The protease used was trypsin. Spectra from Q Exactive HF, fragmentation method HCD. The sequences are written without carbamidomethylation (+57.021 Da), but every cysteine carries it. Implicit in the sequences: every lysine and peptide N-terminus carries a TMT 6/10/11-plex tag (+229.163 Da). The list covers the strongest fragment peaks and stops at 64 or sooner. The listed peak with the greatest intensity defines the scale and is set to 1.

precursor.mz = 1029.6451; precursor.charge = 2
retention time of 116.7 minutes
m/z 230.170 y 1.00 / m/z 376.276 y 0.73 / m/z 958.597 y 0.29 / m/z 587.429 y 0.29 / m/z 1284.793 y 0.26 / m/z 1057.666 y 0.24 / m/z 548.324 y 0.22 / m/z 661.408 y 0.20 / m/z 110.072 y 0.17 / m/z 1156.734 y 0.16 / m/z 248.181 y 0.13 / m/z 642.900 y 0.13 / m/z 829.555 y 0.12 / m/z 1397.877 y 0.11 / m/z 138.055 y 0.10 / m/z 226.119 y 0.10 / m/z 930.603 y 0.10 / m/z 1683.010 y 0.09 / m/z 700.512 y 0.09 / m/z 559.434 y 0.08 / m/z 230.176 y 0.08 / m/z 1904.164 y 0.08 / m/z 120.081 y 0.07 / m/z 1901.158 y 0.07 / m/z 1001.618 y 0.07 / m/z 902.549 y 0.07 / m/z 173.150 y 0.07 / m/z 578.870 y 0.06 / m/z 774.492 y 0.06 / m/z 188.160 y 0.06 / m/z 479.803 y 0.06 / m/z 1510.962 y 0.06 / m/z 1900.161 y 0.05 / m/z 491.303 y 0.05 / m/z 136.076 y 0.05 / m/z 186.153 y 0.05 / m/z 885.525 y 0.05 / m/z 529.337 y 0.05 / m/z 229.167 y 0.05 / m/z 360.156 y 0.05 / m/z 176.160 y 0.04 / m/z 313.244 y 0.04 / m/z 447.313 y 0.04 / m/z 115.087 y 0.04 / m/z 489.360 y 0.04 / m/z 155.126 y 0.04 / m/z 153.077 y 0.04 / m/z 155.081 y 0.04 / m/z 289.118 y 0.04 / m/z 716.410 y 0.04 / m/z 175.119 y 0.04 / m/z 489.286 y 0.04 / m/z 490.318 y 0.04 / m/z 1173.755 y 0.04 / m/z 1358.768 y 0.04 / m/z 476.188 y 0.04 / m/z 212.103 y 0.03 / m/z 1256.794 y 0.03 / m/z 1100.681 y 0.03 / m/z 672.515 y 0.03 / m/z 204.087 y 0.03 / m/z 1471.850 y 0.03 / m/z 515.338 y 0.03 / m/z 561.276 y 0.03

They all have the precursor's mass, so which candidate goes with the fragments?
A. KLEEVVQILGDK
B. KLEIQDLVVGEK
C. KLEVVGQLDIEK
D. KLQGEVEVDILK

A: KLEEVVQILGDK. Tally of matched b and y ions: 22 for A, 9 for B, 7 for C and 7 for D.

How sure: 99%
Peak labels: {"whole tag": 230.170, "y1": 376.276, "y2": 491.303, "y3": 548.324, "a1": 559.434, "b6^2": 578.870, "b1": 587.429, "b7^2": 642.900, "y4": 661.408, "a2": 672.515, "b2": 700.512, "y5": 774.492, "b3": 829.555, "y6-17": 885.525, "y6": 902.549, "a4": 930.603, "b4": 958.597, "y7": 1001.618, "b5": 1057.666, "y8": 1100.681, "b6": 1156.734, "a7": 1256.794, "b7": 1284.793, "y10": 1358.768, "b8": 1397.877, "y11": 1471.850, "b9": 1510.962, "b11": 1683.010}